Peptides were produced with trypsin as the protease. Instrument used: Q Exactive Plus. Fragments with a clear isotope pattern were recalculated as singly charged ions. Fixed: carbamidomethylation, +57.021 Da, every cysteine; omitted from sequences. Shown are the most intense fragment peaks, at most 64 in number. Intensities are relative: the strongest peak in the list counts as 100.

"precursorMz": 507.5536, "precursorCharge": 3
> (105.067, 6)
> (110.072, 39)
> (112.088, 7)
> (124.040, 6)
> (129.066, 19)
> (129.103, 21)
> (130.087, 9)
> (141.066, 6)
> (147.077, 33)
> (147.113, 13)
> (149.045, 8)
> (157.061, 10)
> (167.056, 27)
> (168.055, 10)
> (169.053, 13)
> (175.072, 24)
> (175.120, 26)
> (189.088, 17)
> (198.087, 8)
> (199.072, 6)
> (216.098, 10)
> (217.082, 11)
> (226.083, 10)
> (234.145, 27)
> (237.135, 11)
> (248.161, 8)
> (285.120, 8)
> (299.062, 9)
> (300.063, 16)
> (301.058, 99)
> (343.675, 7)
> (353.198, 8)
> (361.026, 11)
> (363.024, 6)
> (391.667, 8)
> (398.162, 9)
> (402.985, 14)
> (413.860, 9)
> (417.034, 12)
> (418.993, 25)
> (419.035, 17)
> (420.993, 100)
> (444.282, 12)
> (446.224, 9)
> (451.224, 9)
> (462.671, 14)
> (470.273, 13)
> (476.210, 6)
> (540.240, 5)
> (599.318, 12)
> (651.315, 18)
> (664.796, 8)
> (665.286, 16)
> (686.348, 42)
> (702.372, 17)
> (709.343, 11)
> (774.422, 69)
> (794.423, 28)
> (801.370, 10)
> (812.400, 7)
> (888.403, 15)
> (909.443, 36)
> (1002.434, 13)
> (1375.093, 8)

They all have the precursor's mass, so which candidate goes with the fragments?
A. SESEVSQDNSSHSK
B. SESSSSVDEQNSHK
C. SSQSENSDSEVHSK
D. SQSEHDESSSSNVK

C
Matching b and y ions: 3 for A, 2 for B, 10 for C and 3 for D.

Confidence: 99%
Peak assignments: 110.072 = imm(H), 129.103 = y1-H2O, 130.087 = y1-NH3, 147.077 = a2, 147.113 = y1, 157.061 = b2-H2O, 175.072 = b2, 234.145 = y2, 285.120 = b3-H2O, 343.675 = y6^2, 353.198 = y3-H2O, 470.273 = y4, 599.318 = y5, 664.796 = y12-H2O^2, 665.286 = y12-NH3^2, 686.348 = y6, 801.370 = y7, 888.403 = y8, 1002.434 = y9